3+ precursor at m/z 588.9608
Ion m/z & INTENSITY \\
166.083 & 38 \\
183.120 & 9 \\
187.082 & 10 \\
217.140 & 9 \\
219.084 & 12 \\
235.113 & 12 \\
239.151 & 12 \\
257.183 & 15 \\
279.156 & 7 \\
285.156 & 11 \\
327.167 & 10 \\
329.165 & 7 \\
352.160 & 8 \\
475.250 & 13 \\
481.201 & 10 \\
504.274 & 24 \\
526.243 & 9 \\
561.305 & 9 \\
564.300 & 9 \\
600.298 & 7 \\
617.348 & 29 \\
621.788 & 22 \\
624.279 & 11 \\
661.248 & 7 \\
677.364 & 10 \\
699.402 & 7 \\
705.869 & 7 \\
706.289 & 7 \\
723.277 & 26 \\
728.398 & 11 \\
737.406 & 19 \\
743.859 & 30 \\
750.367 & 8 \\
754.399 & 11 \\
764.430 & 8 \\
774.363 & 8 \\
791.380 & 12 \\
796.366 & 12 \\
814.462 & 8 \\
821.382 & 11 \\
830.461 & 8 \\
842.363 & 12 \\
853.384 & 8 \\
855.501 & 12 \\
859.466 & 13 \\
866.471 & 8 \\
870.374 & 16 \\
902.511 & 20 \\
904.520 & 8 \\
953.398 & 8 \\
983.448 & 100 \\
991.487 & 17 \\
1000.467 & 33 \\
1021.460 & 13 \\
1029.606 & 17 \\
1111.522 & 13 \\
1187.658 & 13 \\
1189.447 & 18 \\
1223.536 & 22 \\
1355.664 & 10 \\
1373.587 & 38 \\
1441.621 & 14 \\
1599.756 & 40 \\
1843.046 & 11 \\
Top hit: DMPHNQFIKMMIIF
Reliability: very strong, 99%
Error: +2.5 ppm
Share of listed intensity explained: 40%
Source protein: Lysosomal-associated transmembrane protein 5 (LAPTM5, Q13571)
Location: 178-191
Species: Homo sapiens
Neutral mass: 1763.861 Da
Assigned peaks: 983.448 = b8; 1599.756 = b13; 166.083 = y1; 1373.587 = b11; 743.859 = b12 2+; 723.277 = b6; 621.788 = b10 2+; 870.374 = b7; 1111.522 = b9; 219.084 = a2; 842.363 = a7; 791.380 = b13-H2O 2+; 624.279 = PHNQF internal; 481.201 = b4; 706.289 = b6-NH3

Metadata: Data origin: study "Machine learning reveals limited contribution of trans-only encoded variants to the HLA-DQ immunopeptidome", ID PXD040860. Source species: Homo sapiens. Experimental condition: run type: fraction series; strain: IHW09013; material: HLA-homozygous B lymphoblastoid cells; medium: RPMI with 15% fetal bovine serum and sodium pyruvate; extract: HLA-DQ-bound peptides (SPVL3 antibody affinity eluate); fraction: RP-HPLC fraction 28. Protease digestion: not performed. Data were collected on TripleTOF 5600.